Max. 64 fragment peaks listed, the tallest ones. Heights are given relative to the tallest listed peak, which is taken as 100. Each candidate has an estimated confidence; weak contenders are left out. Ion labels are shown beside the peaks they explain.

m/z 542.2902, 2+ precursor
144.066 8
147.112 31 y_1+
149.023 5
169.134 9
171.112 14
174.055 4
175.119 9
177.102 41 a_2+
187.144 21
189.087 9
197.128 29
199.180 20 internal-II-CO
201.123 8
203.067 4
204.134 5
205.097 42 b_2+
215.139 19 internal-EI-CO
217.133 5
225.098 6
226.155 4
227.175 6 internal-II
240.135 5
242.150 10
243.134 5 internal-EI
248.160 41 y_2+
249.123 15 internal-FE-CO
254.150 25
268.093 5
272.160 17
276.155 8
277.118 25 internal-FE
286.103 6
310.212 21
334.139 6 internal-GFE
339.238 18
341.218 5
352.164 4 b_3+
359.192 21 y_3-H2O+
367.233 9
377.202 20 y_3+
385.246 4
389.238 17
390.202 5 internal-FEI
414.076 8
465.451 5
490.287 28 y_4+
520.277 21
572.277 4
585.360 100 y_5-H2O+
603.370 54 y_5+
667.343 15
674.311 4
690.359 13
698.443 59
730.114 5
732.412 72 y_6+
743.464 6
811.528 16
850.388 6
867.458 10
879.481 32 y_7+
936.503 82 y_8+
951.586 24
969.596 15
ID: FGFEIIETK, 0.99
Elemental formula: C52H78N10O15; Calculated monoisotopic mass: 1082.5648 Da; Cleavages seen: 8 of 8; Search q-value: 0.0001; Taxon: Mus musculus; Neutral mass: 1082.566 Da; Stretches of unproven order: none

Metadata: Taxonomy: Mus musculus. Enzyme: trypsin. Measured on Q Exactive HF. Fragment m/z values are singly charged equivalents where a charge could be assigned, and as recorded otherwise.